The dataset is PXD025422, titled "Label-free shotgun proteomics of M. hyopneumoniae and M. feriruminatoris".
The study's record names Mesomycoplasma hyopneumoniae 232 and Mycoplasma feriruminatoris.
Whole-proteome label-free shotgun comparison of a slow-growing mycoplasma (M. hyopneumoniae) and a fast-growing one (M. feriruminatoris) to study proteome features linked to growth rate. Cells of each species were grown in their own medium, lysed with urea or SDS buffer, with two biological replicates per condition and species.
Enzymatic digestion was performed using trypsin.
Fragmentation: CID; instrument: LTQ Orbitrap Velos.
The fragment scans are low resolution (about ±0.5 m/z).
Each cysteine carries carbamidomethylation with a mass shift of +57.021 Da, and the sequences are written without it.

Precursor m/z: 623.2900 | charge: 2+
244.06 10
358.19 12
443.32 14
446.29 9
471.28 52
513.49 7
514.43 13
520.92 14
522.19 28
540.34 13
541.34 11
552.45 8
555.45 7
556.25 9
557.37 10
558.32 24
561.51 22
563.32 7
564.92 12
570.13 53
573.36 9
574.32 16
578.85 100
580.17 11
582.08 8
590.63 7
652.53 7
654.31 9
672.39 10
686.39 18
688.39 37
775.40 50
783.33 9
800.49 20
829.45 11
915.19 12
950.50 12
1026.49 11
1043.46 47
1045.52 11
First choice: DQNLSNQDQLA 0.99
Mods: none; Elemental formula: C49H80N16O22; Bond coverage: 7 of 10; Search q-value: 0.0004; From protein: Uncharacterized protein (mhp493, Q600G2); Residues: 791-801; Precursor neutral mass: 1244.565 Da; Cleavage: one end was not made by the enzyme; Stretches of unproven order: D1-Q2, D8-Q9, L10-A11
Interpreted peaks:
244.06 10 b2+
358.19 12 b3+
443.32 14 a4+
446.29 9 y4+
471.28 52 b4+
513.49 7 ?
514.43 13 ?
520.92 14 ?
522.19 28 ?
540.34 13 b5-H2O+
541.34 11 ?
552.45 8 ?
555.45 7 ?
556.25 9 ?
557.37 10 ?
558.32 24 b5+
561.51 22 ?
563.32 7 ?
564.92 12 ?
570.13 53 ?
573.36 9 ?
574.32 16 y5+
578.85 100 ?
580.17 11 ?
582.08 8 ?
590.63 7 ?
652.53 7 ?
654.31 9 b6-H2O+
672.39 10 b6+
686.39 18 ?
688.39 37 y6+
775.40 50 y7+
783.33 9 b7-NH3+
800.49 20 b7+
829.45 11 ?
915.19 12 ?
950.50 12 ?
1026.49 11 b9-NH3+
1043.46 47 b9+
1045.52 11 ?